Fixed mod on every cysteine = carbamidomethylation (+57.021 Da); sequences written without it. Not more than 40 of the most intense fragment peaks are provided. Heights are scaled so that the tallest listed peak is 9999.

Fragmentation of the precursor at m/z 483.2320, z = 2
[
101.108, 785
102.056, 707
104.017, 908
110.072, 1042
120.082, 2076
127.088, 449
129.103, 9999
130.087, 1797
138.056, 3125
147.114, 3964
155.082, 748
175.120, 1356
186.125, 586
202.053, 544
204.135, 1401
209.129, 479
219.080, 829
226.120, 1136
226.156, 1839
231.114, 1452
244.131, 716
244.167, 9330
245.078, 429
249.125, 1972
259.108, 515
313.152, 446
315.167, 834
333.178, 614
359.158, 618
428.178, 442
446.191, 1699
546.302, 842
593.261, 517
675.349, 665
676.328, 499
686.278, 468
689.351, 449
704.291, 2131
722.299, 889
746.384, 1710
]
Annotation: 147.114: y1, 244.167: y2, 689.351: y6, 722.299: b6, 129.103: y1-18, 130.087: y1-17, 226.156: y2-18, 259.108: b2-18, 704.291: b6-18, 102.056: a1, 249.125: a2, 359.158: int. DKD, 446.191: int. SDKD, 101.108: imm. K, 120.082: imm. F
Proposed peptide: EFSDKDPK (90%)
Mods: none | Molecular formula: C42H64N10O16 | Calculated mass: 964.4502 Da | Matched intensity: 64% | Bond coverage: 3 of 7 | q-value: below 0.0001 | Source protein: ABC transporter, substrate-binding protein, family 7 (L490_4178, A0ABR4RIB3)

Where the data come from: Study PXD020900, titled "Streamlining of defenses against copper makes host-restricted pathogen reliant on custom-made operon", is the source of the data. The specimen is from Bordetella bronchiseptica. Protease for the digest: trypsin. Instrument for these spectra: Q Exactive.